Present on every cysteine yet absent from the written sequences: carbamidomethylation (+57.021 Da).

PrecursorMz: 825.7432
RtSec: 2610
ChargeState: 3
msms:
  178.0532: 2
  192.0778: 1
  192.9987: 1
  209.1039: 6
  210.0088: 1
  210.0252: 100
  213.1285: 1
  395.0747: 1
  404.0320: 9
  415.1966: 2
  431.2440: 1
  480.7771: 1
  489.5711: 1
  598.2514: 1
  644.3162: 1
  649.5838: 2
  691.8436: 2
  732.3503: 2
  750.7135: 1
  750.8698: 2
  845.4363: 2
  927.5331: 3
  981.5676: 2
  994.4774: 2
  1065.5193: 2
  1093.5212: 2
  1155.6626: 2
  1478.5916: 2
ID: AHVDKYSSVGLDGAMVLWDFKH [toss-up]
Peaks accounted for:
m/z 209.10: b2
m/z 431.24: y3
m/z 691.84: b14-H2O 2+
m/z 732.35: y5
m/z 845.44: y6

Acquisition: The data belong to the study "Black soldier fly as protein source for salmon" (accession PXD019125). Species: Salmo salar. Recorded for this sample: material: skin mucus; time: 7 weeks of feeding. Peptides were generated by digestion with trypsin. Mass spectrometer: Q Exactive. Fragmentation method: HCD.